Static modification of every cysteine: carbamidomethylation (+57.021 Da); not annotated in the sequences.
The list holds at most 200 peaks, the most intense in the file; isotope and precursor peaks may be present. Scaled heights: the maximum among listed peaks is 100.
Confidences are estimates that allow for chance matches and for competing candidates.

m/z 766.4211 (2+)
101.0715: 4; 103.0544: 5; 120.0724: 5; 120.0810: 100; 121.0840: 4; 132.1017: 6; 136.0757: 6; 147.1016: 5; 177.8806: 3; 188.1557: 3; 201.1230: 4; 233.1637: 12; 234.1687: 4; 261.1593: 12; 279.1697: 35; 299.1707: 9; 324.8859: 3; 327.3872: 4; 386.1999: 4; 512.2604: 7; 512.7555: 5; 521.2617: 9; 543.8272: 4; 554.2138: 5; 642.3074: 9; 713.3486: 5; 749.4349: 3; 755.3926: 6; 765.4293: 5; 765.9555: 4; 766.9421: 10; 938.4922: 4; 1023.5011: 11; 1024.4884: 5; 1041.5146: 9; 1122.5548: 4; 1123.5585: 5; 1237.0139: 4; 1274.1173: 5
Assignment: LGQVEDIANTVLFL [0.90]
Modified residues: none
Formula: C70H114N16O22
Intensity explained: 64%
Bond coverage: 6 of 13
Measured neutral mass: 1530.828 Da
Peptide ends: one end was not made by the enzyme
Residues the ladder does not order: L1-Q3, V4-D6, A8-T10, V11-L12
Fragment annotation: 132.10 -> y1; 279.17 -> y2; 299.17 -> b3; 642.31 -> b6; 755.39 -> b7; 1041.51 -> b10; 261.16 -> y2-18; 1023.50 -> b10-18; 1024.49 -> b10-17; 1123.56 -> b11-17; 201.12 -> int(TV); 386.20 -> int(ANTV); 101.07 -> imm(Q); 120.08 -> imm(F); 121.08 -> imm(F) M+1

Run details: Digested with trypsin. The spectra come from Q Exactive HF, and fragmentation was by HCD.